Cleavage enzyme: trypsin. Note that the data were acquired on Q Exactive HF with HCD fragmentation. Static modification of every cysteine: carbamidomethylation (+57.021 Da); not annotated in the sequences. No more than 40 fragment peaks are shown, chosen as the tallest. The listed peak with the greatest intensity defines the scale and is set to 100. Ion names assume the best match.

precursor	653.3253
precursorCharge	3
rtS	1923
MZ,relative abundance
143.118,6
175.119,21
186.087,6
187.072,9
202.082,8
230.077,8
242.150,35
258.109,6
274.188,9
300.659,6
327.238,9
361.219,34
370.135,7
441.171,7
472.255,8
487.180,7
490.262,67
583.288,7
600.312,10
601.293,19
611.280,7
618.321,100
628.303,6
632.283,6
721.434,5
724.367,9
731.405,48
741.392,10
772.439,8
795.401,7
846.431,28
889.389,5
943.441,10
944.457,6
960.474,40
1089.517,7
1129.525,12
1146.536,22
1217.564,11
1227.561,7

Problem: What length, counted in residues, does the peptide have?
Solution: Number of residues: 20.

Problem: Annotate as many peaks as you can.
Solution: y1 (175.12), y2 (274.19), y3 (361.22), y4 (490.26), y5 (618.32), y6 (731.41), y7 (846.43), y8 (960.47), y9 (1089.52), y10 (1146.54), y11 (1217.56), b3 (242.15), b9 (741.39), b14 (1227.56), y4-H2O (472.26), y5-H2O (600.31), y5-NH3 (601.29), y5-H2O²⁺ (300.66), y8-NH3 (943.44), b9-NH3 (724.37), b10-NH3 (795.40), int GGA (186.09), int GE (187.07), int NS (202.08), int ND (230.08), int QE (258.11)

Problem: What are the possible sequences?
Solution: AGLINSGGAAGENDLQESVR (99%)

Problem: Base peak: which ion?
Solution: For m/z 618.321, the assignment is y5: the last 5 residues (QESVR), charge 1+.

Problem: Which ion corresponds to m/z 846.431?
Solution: It is y7 at m/z 846.431: the last 7 residues (DLQESVR), charge 1+.

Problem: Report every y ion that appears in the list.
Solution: y1, y2, y3, y4, y5, y6, y7, y8, y9, y10 and y11.